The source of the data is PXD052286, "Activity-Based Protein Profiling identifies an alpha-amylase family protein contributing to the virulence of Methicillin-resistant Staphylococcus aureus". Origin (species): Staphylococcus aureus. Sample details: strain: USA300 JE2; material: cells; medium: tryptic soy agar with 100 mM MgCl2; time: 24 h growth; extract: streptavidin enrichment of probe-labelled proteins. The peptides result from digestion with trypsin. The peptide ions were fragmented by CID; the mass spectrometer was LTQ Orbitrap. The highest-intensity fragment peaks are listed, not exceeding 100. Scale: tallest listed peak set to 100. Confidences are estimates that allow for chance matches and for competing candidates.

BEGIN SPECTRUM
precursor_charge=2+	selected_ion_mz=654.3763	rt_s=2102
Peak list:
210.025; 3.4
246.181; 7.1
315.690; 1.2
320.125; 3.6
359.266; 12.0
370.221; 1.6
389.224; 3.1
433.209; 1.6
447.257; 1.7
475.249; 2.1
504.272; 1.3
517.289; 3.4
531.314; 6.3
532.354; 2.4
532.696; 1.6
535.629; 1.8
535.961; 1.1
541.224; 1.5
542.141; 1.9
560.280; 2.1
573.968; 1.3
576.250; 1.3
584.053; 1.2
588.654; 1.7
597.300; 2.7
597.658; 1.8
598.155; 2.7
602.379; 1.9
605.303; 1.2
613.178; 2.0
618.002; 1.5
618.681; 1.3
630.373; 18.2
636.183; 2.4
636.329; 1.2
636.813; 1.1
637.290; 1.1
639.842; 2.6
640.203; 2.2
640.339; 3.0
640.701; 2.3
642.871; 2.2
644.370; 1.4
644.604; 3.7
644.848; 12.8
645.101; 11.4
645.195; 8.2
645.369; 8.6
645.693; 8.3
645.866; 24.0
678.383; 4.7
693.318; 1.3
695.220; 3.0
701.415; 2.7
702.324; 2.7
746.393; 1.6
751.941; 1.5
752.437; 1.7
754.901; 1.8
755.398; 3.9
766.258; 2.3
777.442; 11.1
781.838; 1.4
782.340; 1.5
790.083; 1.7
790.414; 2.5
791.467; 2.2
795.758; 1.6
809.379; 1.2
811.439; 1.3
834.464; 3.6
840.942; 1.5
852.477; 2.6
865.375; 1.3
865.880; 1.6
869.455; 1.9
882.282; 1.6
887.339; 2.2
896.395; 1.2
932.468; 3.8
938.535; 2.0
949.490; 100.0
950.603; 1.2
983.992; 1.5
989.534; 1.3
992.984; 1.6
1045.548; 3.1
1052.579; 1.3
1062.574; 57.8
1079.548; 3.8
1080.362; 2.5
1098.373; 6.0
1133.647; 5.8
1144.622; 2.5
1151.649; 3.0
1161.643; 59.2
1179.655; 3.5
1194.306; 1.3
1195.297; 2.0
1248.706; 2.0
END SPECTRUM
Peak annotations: 246.181 (y2 +VK) | 359.266 (y3 +I) | 531.314 (y5 +GD) | 678.383 (y6 +F) | 791.467 (y7 +L) | 938.535 (y8 +F) | 1052.579 (y9 +N) | 1151.649 (y10 +V) | 370.221 (b3 +RVN) | 517.289 (b4 +F) | 630.373 (b5 +L) | 315.690 (b5++) | 777.442 (b6 +F) | 389.224 (b6++) | 834.464 (b7 +G) | 949.490 (b8 +D) | 475.249 (b8++) | 1062.574 (b9 +I) | 1161.643 (b10 +V) | 1133.647 (y10-H2O) | 932.468 (b8-NH3) | 1045.548 (b9-NH3) | 1144.622 (b10-NH3) | 602.379 (a5) | 645.369 (parent-H2O++) | 645.866 (parent-NH3++) | 320.125 (internal FGD) | 433.209 (internal LFGD)
Peptide matches:
  RVNFLFGDIVK (75%)
  RVNFLFGDLVK (20%)
Mass alone cannot separate the I and L versions.
Precursor neutral mass: 1306.738 Da